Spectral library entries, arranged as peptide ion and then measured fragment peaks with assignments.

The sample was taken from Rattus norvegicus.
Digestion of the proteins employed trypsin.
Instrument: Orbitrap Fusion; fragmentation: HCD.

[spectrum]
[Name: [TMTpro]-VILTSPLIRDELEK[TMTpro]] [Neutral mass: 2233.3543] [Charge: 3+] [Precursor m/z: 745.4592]
Mass,rel. int.,label
1924.124,0.278,
1922.119,0.216,
1920.108,0.165,
1918.112,0.117,
1914.086,0.217,
1912.090,0.137,
1676.969,0.102,
1604.918,0.103,y(11)
1416.838,0.092,y(9)
1335.730,0.097,
1329.716,0.112,
1039.622,0.574,
1037.615,0.581,
1037.115,0.277,
1003.103,0.104,
916.045,0.268,y(13)++
901.533,0.112,
859.503,0.140,y(12)++
822.488,0.092,y(4)
818.530,0.159,b(5)
802.961,0.092,y(11)++
800.519,0.146,b(5)-H2O
771.464,0.108,b(11)++
708.922,0.099,y(9)++
693.447,0.145,y(3)
630.450,0.237,b(3)
580.362,0.154,y(2)
517.366,0.459,b(2)
451.320,0.446,y(1)
404.283,1.000,b(1)
391.758,0.134,
388.287,0.102,
376.288,0.413,a(1)
323.225,0.110,
305.214,0.492,tag ion
233.180,0.166,
230.170,0.506,
175.119,0.187,
173.502,0.119,
120.081,0.185,
Chance of being right: 99%